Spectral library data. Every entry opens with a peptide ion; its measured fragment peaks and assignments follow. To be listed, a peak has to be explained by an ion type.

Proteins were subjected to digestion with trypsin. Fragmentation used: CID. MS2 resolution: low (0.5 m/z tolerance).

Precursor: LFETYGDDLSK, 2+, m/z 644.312
261.37 = 32 [b2]
491.40 = 15 [b4]
634.28 = 48 [y6]
635.31 = 100 [precursor-H2O^2+]
797.67 = 14 [y7]
898.64 = 27 [y8]
1027.58 = 62 [y9]
1037.67 = 8 [b9-NH3]
Conf.: strong, 95%

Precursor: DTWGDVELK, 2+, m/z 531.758
159.04 = 5 [immonium W]
189.08 = 7 [a2]
217.07 = 14 [b2]
260.20 = 6 [y2]
385.15 = 30 [b3-H2O]
386.18 = 4 [b3-H2O isotope]
389.29 = 6 [y3]
403.16 = 8 [b3]
423.80 = 92 [y7^2+]
442.26 = 7 [b4-H2O]
460.19 = 9 [b4]
488.43 = 14 [y4]
489.54 = 4 [y4 isotope]
522.78 = 87 [precursor-H2O^2+]
575.39 = 5 [b5]
603.44 = 15 [y5]
656.42 = 5 [b6-H2O]
660.32 = 91 [y6]
661.32 = 20 [y6 isotope]
785.41 = 5 [b7-H2O]
803.50 = 8 [b7]
846.46 = 100 [y7]
847.51 = 27 [y7 isotope]
898.40 = 4 [b8-H2O]
916.49 = 9 [b8]
Conf.: very strong, 99%

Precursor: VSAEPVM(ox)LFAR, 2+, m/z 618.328
240.26 = 7 [b3-H2O]
246.28 = 3 [y2]
258.16 = 2 [b3]
359.14 = 5 [a4]
369.15 = 4 [b4-H2O]
387.23 = 15 [b4]
425.27 = 20 [y7^2+]
484.20 = 2 [b5]
489.94 = 3 [y8^2+]
525.28 = 15 [y9^2+]
569.07 = 11 [y10^2+]
583.31 = 6 [b6]
609.21 = 31 [precursor-H2O^2+]
653.42 = 8 [y5]
843.60 = 2 [b8]
849.50 = 100 [y7]
850.47 = 41 [y7 isotope]
978.61 = 10 [y8]
979.61 = 4 [y8 isotope]
990.48 = 4 [b9]
1049.63 = 7 [y9]
1061.57 = 3 [b10]
1062.45 = 2 [b10 isotope]
1136.53 = 3 [y10]
Conf.: very strong, 99%

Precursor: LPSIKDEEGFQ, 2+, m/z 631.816
211.14 = 2 [b2]
294.23 = 7 [y2]
298.21 = 3 [b3]
351.28 = 3 [y3]
383.36 = 3 [a4]
393.34 = 3 [b4-H2O]
411.37 = 4 [b4]
480.30 = 2 [y4]
539.41 = 4 [b5]
550.03 = 8 [b10-H2O^2+]
558.98 = 12 [b10^2+]
575.45 = 100 [y10^2+]
609.32 = 8 [y5]
610.16 = 3 [y5 isotope]
623.09 = 36 [precursor-H2O^2+]
654.52 = 4 [b6]
706.46 = 4 [y6-H2O]
724.48 = 4 [y6]
783.50 = 8 [b7]
784.50 = 3 [b7 isotope]
852.48 = 16 [y7]
853.49 = 7 [y7 isotope]
912.70 = 16 [b8]
913.68 = 5 [b8 isotope]
951.62 = 2 [b9-H2O]
965.60 = 5 [y8]
969.67 = 11 [b9]
970.61 = 4 [b9 isotope]
1034.65 = 2 [y9-H2O]
1052.68 = 23 [y9]
1053.70 = 8 [y9 isotope]
1116.66 = 62 [b10]
1117.64 = 29 [b10 isotope]
1149.77 = 4 [y10]
Conf.: very strong, 99%